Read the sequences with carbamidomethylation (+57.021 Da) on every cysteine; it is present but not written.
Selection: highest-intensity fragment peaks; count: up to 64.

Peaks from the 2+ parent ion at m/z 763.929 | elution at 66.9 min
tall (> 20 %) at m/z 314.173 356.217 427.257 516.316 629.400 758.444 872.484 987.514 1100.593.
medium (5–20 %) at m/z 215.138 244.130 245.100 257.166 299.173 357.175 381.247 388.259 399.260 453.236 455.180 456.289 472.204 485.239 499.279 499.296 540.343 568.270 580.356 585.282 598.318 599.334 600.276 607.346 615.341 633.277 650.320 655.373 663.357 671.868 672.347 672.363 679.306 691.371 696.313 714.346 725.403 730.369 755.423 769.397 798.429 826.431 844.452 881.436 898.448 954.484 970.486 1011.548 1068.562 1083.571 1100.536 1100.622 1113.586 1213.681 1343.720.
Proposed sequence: AIELLDNEIQLQK, 99%
Modified residues: none
Monoisotopic mass: 1525.8352 Da
Intensity explained: 67%
Bonds covered: 9 of 12
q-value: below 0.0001
Observed mass: 1525.843 Da
Residues the ladder does not order: A1-I2, L11-K13
Labelled peaks:
ion	m/z
b3	314.173
int IEL	356.217
y3	388.259
a4	399.260
b4	427.257
int LDNE	472.204
int NEIQ	485.239
y4	516.316
b5	540.343
y10 2+	607.346
y5	629.400
b6	655.373
y11-NH3 2+	663.357
y11 2+	671.868
y11 2+ isotope	672.363
precursor-NH3 2+	755.423
y6	758.444
y7	872.484
b8-NH3	881.436
b8	898.448
y8-NH3	970.486
y8	987.514
b9	1011.548
y9-NH3	1083.571
y9	1100.593
y10	1213.681

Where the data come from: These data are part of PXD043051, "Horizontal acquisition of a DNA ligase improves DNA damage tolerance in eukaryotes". The biological source of the sample is Adineta vaga. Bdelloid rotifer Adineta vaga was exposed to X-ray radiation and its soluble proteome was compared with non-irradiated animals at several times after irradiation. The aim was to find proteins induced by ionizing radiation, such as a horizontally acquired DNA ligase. Sample conditions: material: whole animal soluble protein extract. Peptides were generated by digestion with trypsin. The instrument in this experiment was timsTOF Pro.